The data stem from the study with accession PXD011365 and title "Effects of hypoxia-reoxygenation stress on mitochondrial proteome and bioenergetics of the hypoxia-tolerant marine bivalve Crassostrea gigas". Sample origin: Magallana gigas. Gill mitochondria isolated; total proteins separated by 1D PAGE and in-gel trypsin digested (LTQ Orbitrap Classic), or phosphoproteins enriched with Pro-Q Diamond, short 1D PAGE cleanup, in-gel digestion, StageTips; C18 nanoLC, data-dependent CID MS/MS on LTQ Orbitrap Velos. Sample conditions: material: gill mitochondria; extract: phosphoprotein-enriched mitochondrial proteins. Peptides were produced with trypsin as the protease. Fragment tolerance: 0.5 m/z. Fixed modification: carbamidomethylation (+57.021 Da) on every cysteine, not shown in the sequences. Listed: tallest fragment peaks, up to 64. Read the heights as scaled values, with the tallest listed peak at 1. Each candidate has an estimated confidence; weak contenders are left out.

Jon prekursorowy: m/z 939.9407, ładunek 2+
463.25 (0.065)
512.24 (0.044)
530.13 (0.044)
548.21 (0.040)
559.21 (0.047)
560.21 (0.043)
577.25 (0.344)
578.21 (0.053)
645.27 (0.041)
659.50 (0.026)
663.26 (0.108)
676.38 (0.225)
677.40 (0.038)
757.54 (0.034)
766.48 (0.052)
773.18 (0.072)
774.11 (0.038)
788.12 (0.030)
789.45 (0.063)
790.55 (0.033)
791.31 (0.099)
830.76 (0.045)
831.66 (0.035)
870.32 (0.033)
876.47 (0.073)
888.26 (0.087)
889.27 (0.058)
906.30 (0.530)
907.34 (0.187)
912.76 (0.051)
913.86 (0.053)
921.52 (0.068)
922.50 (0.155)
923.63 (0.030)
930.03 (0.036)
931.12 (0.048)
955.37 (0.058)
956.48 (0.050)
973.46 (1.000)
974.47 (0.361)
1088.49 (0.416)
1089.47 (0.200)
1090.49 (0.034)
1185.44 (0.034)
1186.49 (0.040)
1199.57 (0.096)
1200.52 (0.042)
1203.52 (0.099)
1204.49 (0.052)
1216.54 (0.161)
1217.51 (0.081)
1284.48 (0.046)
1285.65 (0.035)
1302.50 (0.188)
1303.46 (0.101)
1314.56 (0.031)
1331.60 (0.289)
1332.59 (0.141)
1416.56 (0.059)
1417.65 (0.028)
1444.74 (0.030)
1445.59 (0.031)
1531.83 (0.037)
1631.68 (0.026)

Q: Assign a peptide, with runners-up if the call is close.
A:
1. MSESLDQDPSLVNSQTK [confident]

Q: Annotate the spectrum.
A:
973.46: y9
906.30: b8
1088.49: y10
974.47: y9 isotope
577.25: y5
1331.60: y12
676.38: y6
1089.47: y10 isotope
1302.50: b12
907.34: b8 isotope
1216.54: y11
1332.59: y12 isotope
663.26: b6
1303.46: b12 isotope
791.31: b7
1203.52: b11
1199.57: y11-17
888.26: b8-18
1217.51: y11 isotope
876.47: y8
463.25: y4
789.45: y7
1416.56: b13
578.21: y5 isotope
766.48: y14^2
1204.49: b11 isotope
559.21: y5-18
1284.48: b12-18
530.13: b5-18
1200.52: y11-17 isotope
645.27: b6-18
548.21: b5
1186.49: b11-17
677.40: y6 isotope
1531.83: y14
1185.44: b11-18
790.55: y7 isotope
1445.59: y13 isotope
1314.56: y12-17
1444.74: y13
1417.65: b13 isotope
1631.68: b15

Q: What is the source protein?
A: Ras-related protein Rab-3 (A0A8W8JAA7), residues 194 to 210 (other genes whose proteins hold it: 1).

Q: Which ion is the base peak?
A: m/z 973.46: y9, the last 9 residues (PSLVNSQTK), charge 1+.